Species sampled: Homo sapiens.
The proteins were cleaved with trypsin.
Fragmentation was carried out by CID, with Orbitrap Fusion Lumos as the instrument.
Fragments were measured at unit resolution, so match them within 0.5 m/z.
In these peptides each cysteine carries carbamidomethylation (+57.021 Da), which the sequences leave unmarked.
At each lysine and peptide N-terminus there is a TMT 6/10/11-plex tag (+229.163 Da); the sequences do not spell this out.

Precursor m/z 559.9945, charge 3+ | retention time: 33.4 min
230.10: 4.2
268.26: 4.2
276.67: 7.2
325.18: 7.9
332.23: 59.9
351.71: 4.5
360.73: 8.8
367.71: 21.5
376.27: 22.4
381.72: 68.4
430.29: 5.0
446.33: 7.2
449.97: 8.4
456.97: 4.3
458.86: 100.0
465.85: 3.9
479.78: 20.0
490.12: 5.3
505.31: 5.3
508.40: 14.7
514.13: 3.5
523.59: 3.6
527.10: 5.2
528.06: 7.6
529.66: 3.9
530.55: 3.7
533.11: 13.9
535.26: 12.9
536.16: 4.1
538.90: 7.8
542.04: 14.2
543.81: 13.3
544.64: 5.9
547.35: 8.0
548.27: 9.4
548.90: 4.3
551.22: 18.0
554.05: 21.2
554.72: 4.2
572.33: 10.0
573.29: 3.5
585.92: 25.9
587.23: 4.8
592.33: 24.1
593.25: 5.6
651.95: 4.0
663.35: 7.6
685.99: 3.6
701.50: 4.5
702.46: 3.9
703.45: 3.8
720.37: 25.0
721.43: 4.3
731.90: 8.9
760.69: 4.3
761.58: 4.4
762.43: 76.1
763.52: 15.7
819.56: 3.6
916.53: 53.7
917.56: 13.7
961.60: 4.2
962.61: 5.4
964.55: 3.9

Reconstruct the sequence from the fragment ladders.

At charge 3+, a precursor m/z of 559.9945 gives a neutral mass of 1676.962 Da.

y ladder as read from the C-terminus, with water plus a proton (19.018) as the base:
y1 376.27: +357.25 = K(+229.16)
y2 505.31: +129.04 = E
y3 592.33: +87.02 = S
y4 720.37: +128.04 = Q
y5 819.56: +99.19 = V
y6 916.53: +96.97 = P
Remainder from the last y ion to MH+: 761.44 = an unassigned stretch

b series, N-terminal end first, starting from the mass of a proton (1.007):
b? 535.26: +534.25 = an unassigned stretch
b? 663.35: +128.09 = Q
b? 762.43: +99.08 = V

So far the sequence reads (534.25 Da)QVPVQSEK, with masses in place of the unread parts.

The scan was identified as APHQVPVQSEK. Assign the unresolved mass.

(tmt)-APH accounts for the 534.25 gap (calc. 534.312).
Peptide mass: 1676.962 Da (calculated).

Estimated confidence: near certain
Identified fragments:
ion	m/z
b4^2	332.23
y4^2	360.73
y1	376.27
b5^2	381.72
b6^2	430.29
y6-H2O^2	449.97
y6^2	458.86
b7^2	479.78
y2	505.31
y7^2	508.40
b3	535.26
b3+i	536.16
b8^2	543.81
p-H2O^3	554.05
y8^2	572.33
y3	592.33
y3+i	593.25
b10^2	651.95
b4	663.35
y4	720.37
y4+i	721.43
b5	762.43
b5+i	763.52
y5	819.56
y6	916.53
y6+i	917.56